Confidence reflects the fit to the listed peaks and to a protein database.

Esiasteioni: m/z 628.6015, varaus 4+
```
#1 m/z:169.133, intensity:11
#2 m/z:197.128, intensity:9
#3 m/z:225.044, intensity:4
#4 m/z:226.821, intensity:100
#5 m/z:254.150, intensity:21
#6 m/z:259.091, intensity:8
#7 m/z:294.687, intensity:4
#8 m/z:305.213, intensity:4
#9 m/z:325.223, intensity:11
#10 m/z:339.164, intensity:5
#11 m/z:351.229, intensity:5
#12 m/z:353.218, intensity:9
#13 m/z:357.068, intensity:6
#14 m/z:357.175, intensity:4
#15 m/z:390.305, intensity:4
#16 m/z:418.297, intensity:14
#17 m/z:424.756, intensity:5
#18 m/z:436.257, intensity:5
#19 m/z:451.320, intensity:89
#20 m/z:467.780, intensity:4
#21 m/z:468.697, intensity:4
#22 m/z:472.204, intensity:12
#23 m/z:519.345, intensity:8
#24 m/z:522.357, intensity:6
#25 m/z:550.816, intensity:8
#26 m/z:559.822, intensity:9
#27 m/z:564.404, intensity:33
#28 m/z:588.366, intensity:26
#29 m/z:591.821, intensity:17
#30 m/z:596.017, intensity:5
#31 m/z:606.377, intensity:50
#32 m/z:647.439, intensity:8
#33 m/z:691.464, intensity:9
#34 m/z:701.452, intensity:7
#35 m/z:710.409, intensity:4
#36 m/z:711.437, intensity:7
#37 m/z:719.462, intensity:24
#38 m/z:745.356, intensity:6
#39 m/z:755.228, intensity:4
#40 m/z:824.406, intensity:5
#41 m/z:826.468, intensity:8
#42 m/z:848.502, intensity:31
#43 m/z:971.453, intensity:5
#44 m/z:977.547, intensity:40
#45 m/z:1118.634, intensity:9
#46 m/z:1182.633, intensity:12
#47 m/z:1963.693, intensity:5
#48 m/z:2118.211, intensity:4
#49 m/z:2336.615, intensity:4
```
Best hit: (tmtpro)-LTSIEEPVGVPSATDM(ox)IK(tmtpro) [0.99]
Modifications: a TMTpro tag on the N-terminus, oxidation on M16 and a TMTpro tag on K18 | Cleavages seen: 11 of 17 | Protein: Probable DNA-binding stress protein (Bd1236, Q6MNL2) | Taxon: Bdellovibrio bacteriovorus | Order not fixed by the main ion series: P7-V10, P11-T14
Fragment annotation:
169.133 → internal PV-CO
197.128 → internal PV
254.150 → internal PVG
259.091 → internal EE
305.213 → tag ion
353.218 → internal PVGV
357.175 → internal PSAT
390.305 → a1
418.297 → b1
451.320 → y1
472.204 → internal PSATD
519.345 → b2
559.822 → y8-CH4SO^2
564.404 → y2
588.366 → b3-H2O
591.821 → y8^2
606.377 → b3
647.439 → y3-CH4SO
691.464 → a4
701.452 → b4-H2O
711.437 → y3
719.462 → b4
826.468 → y4
848.502 → b5
977.547 → b6
1118.634 → y8-CH4SO
1182.633 → y8

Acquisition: The origin of the sample is Bdellovibrio bacteriovorus HD100. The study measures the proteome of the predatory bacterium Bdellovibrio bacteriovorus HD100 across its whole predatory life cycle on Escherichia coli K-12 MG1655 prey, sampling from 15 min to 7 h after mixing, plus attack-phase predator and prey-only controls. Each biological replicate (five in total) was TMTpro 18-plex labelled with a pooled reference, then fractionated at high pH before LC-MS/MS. Conditions of this sample: strain: HD100 and K-12 MG1655; material: cell pellet; genotype: wild type; medium: Ca/HEPES buffer. The digestion used trypsin. The peptides were measured on Orbitrap Fusion Lumos.